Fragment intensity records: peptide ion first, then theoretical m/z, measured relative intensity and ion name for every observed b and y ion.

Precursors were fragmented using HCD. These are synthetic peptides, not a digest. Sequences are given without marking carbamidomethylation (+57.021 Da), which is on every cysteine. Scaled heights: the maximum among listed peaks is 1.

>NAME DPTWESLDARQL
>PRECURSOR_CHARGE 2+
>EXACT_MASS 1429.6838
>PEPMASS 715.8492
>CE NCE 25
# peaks
132.102   0.03 <y1>
213.087   0.11 <b2>
260.160   0.05 <y2>
314.135   0.36 <b3>
416.262   0.09 <y3>
487.299   0.24 <y4>
500.214   0.15 <b4>
559.285   0.08 <y9++>
586.273   0.04 <b10++>
602.326   0.26 <y5>
609.809   0.08 <y10++>
629.257   0.26 <b5>
650.302   0.15 <b11++>
658.336   0.17 <y11++>
715.410   0.57 <y6>
802.442   0.69 <y7>
829.373   0.06 <b7>
931.484   1.00 <y8>
944.400   0.08 <b8>
1015.437   0.02 <b9>
1117.564   0.47 <y9>
1171.538   0.09 <b10>
1218.611   0.18 <y10>
//

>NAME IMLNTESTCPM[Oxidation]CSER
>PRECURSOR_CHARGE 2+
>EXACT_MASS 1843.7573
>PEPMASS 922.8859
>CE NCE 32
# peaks
175.119   0.13 <y1>
245.132   0.87 <b2>
304.162   0.05 <y2>
358.216   0.14 <b3>
391.194   0.11 <y3>
472.259   0.07 <b4>
478.175   0.01 <y7++>
551.224   0.17 <y4>
573.307   0.05 <b5>
687.260   0.03 <y11++>
698.260   0.03 <y5>
702.349   0.04 <b6>
795.312   1.00 <y6>
800.824   0.04 <y13++>
955.343   0.48 <y7>
1056.391   0.37 <y8>
1143.423   0.67 <y9>
1272.465   0.30 <y10>
1373.513   0.24 <y11>
1487.556   0.16 <y12>
1600.640   0.04 <y13>
//

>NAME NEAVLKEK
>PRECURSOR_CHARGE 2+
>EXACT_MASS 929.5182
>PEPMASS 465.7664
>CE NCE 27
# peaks
147.113   0.07 <y1>
244.093   0.56 <b2>
276.155   0.07 <y2>
315.130   0.27 <b3>
344.224   0.03 <y6++>
404.250   0.11 <y3>
408.745   0.09 <y7++>
517.334   0.31 <y4>
616.403   0.38 <y5>
687.440   1.00 <y6>
784.420   0.05 <b7>
816.483   0.09 <y7>
//

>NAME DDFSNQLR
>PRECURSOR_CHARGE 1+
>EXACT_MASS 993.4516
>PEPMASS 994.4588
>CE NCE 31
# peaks
175.119   0.27 <y1>
231.061   0.01 <b2>
288.203   0.05 <y2>
378.130   0.05 <b3>
416.262   0.04 <y3>
465.162   0.05 <b4>
530.305   0.03 <y4>
579.205   0.04 <b5>
617.337   0.03 <y5>
707.263   0.08 <b6>
764.405   1.00 <y6>
820.347   0.03 <b7>
879.432   0.40 <y7>
//

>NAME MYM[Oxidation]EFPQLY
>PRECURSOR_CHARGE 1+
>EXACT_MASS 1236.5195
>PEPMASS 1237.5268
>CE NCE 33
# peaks
182.081   0.10 <y1>
295.111   0.08 <b2>
295.165   0.05 <y2>
423.224   0.07 <y3>
442.146   0.39 <b3>
520.277   1.00 <y4>
571.189   0.50 <b4>
667.345   0.13 <y5>
718.258   0.17 <b5>
815.310   0.02 <b6>
943.369   0.04 <b7>
1056.453   0.04 <b8>
//

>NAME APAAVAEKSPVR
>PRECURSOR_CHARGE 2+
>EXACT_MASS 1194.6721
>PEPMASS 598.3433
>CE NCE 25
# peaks
169.097   0.16 <b2>
175.119   0.12 <y1>
240.134   0.26 <b3>
311.171   0.41 <b4>
371.240   0.14 <y3>
393.727   0.01 <y7++>
410.240   0.48 <b5>
443.261   0.10 <y8++>
458.272   0.45 <y4>
478.780   0.23 <y9++>
481.277   0.18 <b6>
514.298   0.23 <y10++>
562.825   0.78 <y11++>
586.367   0.29 <y5>
610.320   0.20 <b7>
715.410   0.31 <y6>
738.414   0.21 <b8>
786.447   1.00 <y7>
825.446   0.07 <b9>
885.515   0.44 <y8>
956.552   0.17 <y9>
1021.568   0.10 <b11>
1027.589   0.29 <y10>
1124.642   0.02 <y11>
//

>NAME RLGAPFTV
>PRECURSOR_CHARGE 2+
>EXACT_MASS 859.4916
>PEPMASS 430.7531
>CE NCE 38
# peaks
118.086   0.41 <y1>
219.134   0.27 <y2>
327.214   0.07 <b3>
398.251   1.00 <b4>
495.304   0.09 <b5>
642.372   0.39 <b6>
743.420   0.05 <b7>
//

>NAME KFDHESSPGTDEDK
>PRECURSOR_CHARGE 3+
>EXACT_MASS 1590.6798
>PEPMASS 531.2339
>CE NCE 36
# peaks
147.113   0.24 <y1>
262.140   0.46 <y2>
264.632   0.11 <b4++>
276.171   0.02 <b2>
329.153   0.19 <b5++>
372.669   0.22 <b6++>
381.169   0.74 <y7++>
391.182   0.25 <y3>
416.185   0.08 <b7++>
424.685   0.03 <y8++>
464.712   0.02 <b8++>
493.222   0.03 <b9++>
506.209   0.22 <y4>
528.257   0.42 <b4>
601.260   0.07 <b11++>
607.257   0.25 <y5>
657.299   0.11 <b5>
658.766   0.02 <y12++>
664.278   0.82 <y6>
723.294   0.03 <b13++>
732.300   0.04 <y13++>
744.331   0.13 <b6>
761.331   1.00 <y7>
831.363   0.20 <b7>
848.363   0.14 <y8>
935.395   0.13 <y9>
985.437   0.02 <b9>
1064.438   0.05 <y10>
//

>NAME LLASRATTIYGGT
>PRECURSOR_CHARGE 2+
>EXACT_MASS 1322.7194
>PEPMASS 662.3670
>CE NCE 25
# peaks
120.066   0.10 <y1>
177.087   0.15 <y2>
227.175   0.20 <b2>
234.108   0.07 <y3>
298.213   0.03 <b3>
397.172   0.53 <y4>
407.743   0.05 <b8++>
464.285   0.07 <b9++>
510.256   0.05 <y5>
541.346   0.05 <b5>
545.816   0.07 <b10++>
574.327   0.08 <b11++>
602.838   0.06 <b12++>
611.304   0.06 <y6>
612.383   0.05 <b6>
713.430   0.15 <b7>
814.478   0.23 <b8>
927.562   1.00 <b9>
1026.521   0.06 <y10>
1090.625   0.55 <b10>
1097.559   0.24 <y11>
1147.647   0.20 <b11>
1204.668   0.06 <b12>
1210.643   0.02 <y12>
//

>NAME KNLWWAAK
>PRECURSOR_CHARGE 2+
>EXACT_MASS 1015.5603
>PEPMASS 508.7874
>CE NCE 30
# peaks
147.113   0.45 <y1>
218.150   0.35 <y2>
243.145   0.09 <b2>
289.187   0.30 <y3>
356.229   0.10 <b3>
364.698   0.03 <b5++>
475.266   0.42 <y4>
542.309   0.06 <b4>
661.346   0.48 <y5>
728.388   0.08 <b5>
774.430   0.52 <y6>
799.425   0.14 <b6>
870.462   0.14 <b7>
888.473   1.00 <y7>
//

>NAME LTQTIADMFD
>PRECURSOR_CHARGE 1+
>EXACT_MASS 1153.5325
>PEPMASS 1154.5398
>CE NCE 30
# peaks
215.139   0.38 <b2>
281.113   0.14 <y2>
343.198   0.45 <b3>
444.245   1.00 <b4>
557.329   0.20 <b5>
628.366   0.11 <b6>
743.393   0.32 <b7>
874.434   0.09 <b8>
//

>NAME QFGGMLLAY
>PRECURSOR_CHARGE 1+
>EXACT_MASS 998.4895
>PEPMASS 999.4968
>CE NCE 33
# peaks
182.081   0.10 <y1>
253.118   0.25 <y2>
276.134   0.45 <b2>
333.156   0.20 <b3>
366.202   0.05 <y3>
390.177   0.70 <b4>
521.218   1.00 <b5>
634.302   0.95 <b6>
747.386   0.35 <b7>
818.423   0.25 <b8>
//

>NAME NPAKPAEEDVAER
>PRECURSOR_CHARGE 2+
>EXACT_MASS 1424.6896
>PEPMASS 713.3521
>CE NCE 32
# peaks
175.119   0.04 <y1>
212.103   0.23 <b2>
283.140   0.14 <b3>
411.235   0.05 <b4>
474.267   0.07 <y4>
508.238   0.03 <y9++>
572.286   0.08 <y10++>
589.294   0.02 <y5>
656.331   0.06 <y12++>
718.337   0.03 <y6>
847.379   0.02 <y7>
918.416   0.04 <y8>
1015.469   1.00 <y9>
1143.564   0.11 <y10>
1214.601   0.04 <y11>
//

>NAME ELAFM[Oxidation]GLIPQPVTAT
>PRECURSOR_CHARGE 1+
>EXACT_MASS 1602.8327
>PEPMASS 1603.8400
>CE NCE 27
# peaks
488.271   0.28 <y5>
608.275   0.02 <b5>
665.296   0.04 <b6>
713.383   1.00 <y7>
778.380   0.22 <b7>
826.467   0.11 <y8>
891.464   0.29 <b8>
996.572   0.01 <y10>
1116.576   0.10 <b10>
1312.697   0.03 <b12>
1484.782   0.02 <b14>
//